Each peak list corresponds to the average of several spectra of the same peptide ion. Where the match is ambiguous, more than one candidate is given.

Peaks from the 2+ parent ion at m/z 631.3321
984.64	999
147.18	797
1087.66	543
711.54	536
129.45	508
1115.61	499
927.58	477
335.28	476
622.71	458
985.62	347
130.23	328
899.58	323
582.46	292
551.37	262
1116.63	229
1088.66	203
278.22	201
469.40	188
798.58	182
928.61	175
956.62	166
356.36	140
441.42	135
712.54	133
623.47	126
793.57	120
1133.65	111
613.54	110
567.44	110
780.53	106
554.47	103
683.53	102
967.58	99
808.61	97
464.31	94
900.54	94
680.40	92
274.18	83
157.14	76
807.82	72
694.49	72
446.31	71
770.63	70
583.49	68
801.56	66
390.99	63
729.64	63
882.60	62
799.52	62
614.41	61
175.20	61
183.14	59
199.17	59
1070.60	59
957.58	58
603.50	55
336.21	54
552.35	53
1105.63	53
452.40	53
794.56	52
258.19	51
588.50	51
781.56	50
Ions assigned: 984.64 is b9; 147.18 is y1; 1087.66 is a10 or y10-H2O; 711.54 is b6; 1115.61 is b10; 927.58 is b8; 335.28 is y3; 622.71 is precursor-H2O^2; 985.62 is b9 13C; 582.46 is b5; 551.37 is y5; 1116.63 is b10 13C; 278.22 is y2; 469.40 is b4; 798.58 is b7; 928.61 is b8 13C; 956.62 is a9; 356.36 is b3; 441.42 is a4; 712.54 is b6 13C; 793.57 is y7; 780.53 is b7-H2O; 554.47 is a5; 683.53 is a6; 967.58 is b9-NH3; 464.31 is y4; 680.40 is y6; 694.49 is b6-NH3; 446.31 is y4-H2O; 770.63 is a7; 583.49 is b5 13C; 799.52 is b7 13C; 552.35 is y5 13C; 1105.63 is y10; 452.40 is b4-NH3; 794.56 is y7 13C
Leading candidate: RAQILESEGMK, near certain, 99%
Modifications: none; Elemental formula: C52H92N16O18S; Calculated mass: 1260.6496 Da; Matched intensity: 73%

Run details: The sample analysed here came from Zea mays. MS2 fragmentation method: HCD. Fragment m/z values are accurate only to about 0.5.